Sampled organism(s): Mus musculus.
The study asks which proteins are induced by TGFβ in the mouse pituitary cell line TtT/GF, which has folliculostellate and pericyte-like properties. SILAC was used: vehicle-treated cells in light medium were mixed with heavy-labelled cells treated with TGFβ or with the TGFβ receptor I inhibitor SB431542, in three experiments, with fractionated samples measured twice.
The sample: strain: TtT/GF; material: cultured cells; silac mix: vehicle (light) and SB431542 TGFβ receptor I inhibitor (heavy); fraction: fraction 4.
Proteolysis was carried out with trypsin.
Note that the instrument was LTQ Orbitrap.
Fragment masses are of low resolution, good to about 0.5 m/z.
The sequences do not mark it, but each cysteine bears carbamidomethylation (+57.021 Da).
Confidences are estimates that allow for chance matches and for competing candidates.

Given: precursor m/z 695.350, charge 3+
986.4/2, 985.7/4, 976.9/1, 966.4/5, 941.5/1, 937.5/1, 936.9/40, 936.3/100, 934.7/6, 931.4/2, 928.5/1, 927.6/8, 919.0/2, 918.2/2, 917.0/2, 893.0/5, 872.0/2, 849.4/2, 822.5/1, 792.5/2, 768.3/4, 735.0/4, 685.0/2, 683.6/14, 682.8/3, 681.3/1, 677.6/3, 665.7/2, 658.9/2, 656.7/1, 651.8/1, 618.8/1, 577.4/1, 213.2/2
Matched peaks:
768.3  y7
735.0  y13^2+
849.4  y15^2+
893.0  y16^2+
936.3  y17^2+
985.7  y18^2+
658.9  b12^2+
917.0  b17^2+
966.4  b18^2+
927.6  y17-H2O^2+
Candidate: IVSSNDVGHDEYSTQSLVK[Label:13C(6)] [near certain]
PTMs: a heavy SILAC label on K19
Chemical formula: C82[13C]6H140N24O34
Bond coverage: 8 of 18
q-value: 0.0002
Protein: Spectrin beta chain, non-erythrocytic 1 (Sptbn1, Q62261)
Protein's organism: Mus musculus
Stretches of unproven order: N5-D6, V7-Y12, S13-L17